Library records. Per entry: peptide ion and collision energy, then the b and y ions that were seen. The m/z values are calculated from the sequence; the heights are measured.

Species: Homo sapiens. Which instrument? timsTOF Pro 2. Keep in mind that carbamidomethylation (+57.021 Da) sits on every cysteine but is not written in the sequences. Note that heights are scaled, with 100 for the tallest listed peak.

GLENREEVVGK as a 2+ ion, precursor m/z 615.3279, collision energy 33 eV
1083.543 | 51 b_10+ / 1059.543 | 34 y_9+ / 1026.521 | 22 b_9+ /
930.500 | 77 y_8+ / 927.453 | 57 b_8+ / 828.385 | 100 b_7+ /
660.356 | 57 y_6+ / 402.271 | 63 y_4+

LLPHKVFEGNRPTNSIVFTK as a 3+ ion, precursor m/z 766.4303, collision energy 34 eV
1036.058 | 94 y_18++ / 1025.565 | 68 b_18++ / 952.031 | 100 b_17++ /
854.954 | 33 y_15++ / 805.420 | 45 y_14++ / 731.886 | 56 y_13++ /
688.450 | 51 b_6+ / 589.382 | 13 b_5+ / 494.297 | 50 y_4+ /
461.287 | 51 b_4+ / 395.229 | 65 y_3+ / 227.175 | 42 b_2+

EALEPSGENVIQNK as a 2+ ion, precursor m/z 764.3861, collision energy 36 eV
1214.601 | 44 y_11+ / 1085.559 | 88 y_10+ / 988.506 | 23 y_9+ /
901.474 | 64 y_8+ / 844.452 | 38 y_7+ / 715.410 | 39 y_6+ /
684.320 | 43 b_7+ / 627.298 | 12 b_6+ / 601.367 | 11 y_5+ /
502.298 | 78 y_4+ / 443.214 | 100 b_4+ / 389.214 | 42 y_3+ /
314.171 | 79 b_3+ / 261.156 | 47 y_2+ / 201.087 | 52 b_2+

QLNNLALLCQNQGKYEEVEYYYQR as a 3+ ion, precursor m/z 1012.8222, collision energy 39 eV
1398.158 | 39 y_22++ / 1278.564 | 15 y_9+ / 1227.573 | 88 y_19++ /
1204.581 | 36 b_20++ / 1192.055 | 93 y_18++ / 1149.521 | 67 y_8+ /
1135.513 | 18 y_17++ / 1078.971 | 88 y_16++ / 1020.479 | 67 y_7+ /
998.955 | 15 y_15++ / 934.926 | 100 y_14++ / 921.410 | 33 y_6+ /
880.525 | 66 b_8+ / 813.875 | 39 y_12++ / 792.367 | 61 y_5+ /
767.441 | 39 b_7+ / 654.357 | 37 b_6+ / 629.304 | 15 y_4+ /
583.320 | 75 b_5+ / 466.241 | 54 y_3+

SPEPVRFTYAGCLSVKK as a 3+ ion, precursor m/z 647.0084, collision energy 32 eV
1365.626 | 7 b_12+ / 1205.595 | 32 b_11+ / 1148.573 | 6 b_10+ /
1077.536 | 17 b_9+ / 1025.545 | 21 y_9+ / 914.473 | 27 b_8+ /
896.956 | 38 b_16++ / 877.967 | 59 y_15++ / 862.482 | 36 y_8+ /
813.445 | 100 y_14++ / 813.425 | 15 b_7+ / 791.444 | 38 y_7+ /
764.919 | 6 y_13++ / 734.423 | 22 y_6+ / 715.385 | 23 y_12++ /
603.301 | 18 b_11++ / 574.790 | 18 b_10++ / 574.392 | 6 y_5+ /
539.272 | 35 b_9++ / 461.308 | 34 y_4+ / 457.740 | 8 b_8++ /
431.744 | 14 y_8++ / 407.216 | 62 b_7++ / 374.276 | 18 y_3+ /
367.715 | 49 y_6++ / 314.135 | 86 b_3+ / 275.208 | 19 y_2+

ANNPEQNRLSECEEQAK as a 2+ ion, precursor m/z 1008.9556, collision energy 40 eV
1413.618 | 16 b_12+ / 1249.584 | 95 y_10+ / 1093.483 | 18 y_9+ /
764.324 | 16 y_6+ / 604.294 | 100 y_5+ / 526.226 | 52 b_5+ /
475.251 | 90 y_4+ / 346.208 | 57 y_3+

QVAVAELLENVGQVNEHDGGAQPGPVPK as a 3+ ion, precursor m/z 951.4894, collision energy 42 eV
1402.671 | 27 y_14+ / 1362.701 | 35 y_27++ / 1313.167 | 59 y_26++ /
1305.151 | 13 b_26++ / 1277.648 | 13 y_25++ / 1228.114 | 29 y_24++ /
1192.596 | 55 y_23++ / 1166.642 | 54 b_11+ / 1159.585 | 52 y_12+ /
1130.054 | 57 b_22++ / 1128.074 | 27 y_22++ / 1071.532 | 28 y_21++ /
1022.527 | 12 y_11+ / 1014.990 | 80 y_20++ / 953.530 | 36 b_9+ /
950.469 | 53 y_19++ / 907.500 | 100 y_10+ / 893.448 | 33 y_18++ /
843.913 | 83 y_17++ / 824.488 | 59 b_8+ / 751.373 | 13 y_15++ /
711.404 | 35 b_7+ / 701.839 | 12 y_14++ / 598.320 | 48 b_6+ /
594.361 | 35 y_6+ / 580.296 | 35 y_12++ / 469.277 | 51 b_5+ /
440.287 | 54 y_4+ / 398.240 | 65 b_4+ / 299.171 | 45 b_3+